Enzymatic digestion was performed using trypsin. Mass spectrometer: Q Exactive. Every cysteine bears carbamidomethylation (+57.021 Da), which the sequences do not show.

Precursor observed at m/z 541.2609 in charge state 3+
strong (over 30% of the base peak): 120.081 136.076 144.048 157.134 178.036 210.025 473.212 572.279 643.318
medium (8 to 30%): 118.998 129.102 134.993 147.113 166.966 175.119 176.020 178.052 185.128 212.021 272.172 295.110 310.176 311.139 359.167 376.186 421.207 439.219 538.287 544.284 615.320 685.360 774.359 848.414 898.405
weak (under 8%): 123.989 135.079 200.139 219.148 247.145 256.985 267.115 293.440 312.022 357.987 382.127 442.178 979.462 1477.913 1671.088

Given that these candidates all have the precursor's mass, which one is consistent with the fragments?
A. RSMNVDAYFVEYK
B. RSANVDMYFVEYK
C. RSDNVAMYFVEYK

Option: C; peptide: RSDNVAMYFVEYK.

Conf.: confident
Peak labels: immonium Y = 136.08 | b4 = 473.21 | immonium F = 120.08 | b5 = 572.28 | b6 = 643.32 | y2 = 310.18 | a6 = 615.32 | a5 = 544.28 | y1-18 = 129.10 | y5 = 685.36 | int(YF) = 311.14 | y3 = 439.22 | y6 = 848.41 | b3 = 359.17 | y4 = 538.29 | y1 = 147.11 | y3-18 = 421.21 | int(FVE) = 376.19 | int(MY) = 295.11 | b7 = 774.36 | int(FV) = 247.15 | int(MY-28) = 267.12 | int(MYF) = 442.18 | int(FV-28) = 219.15 | y7 = 979.46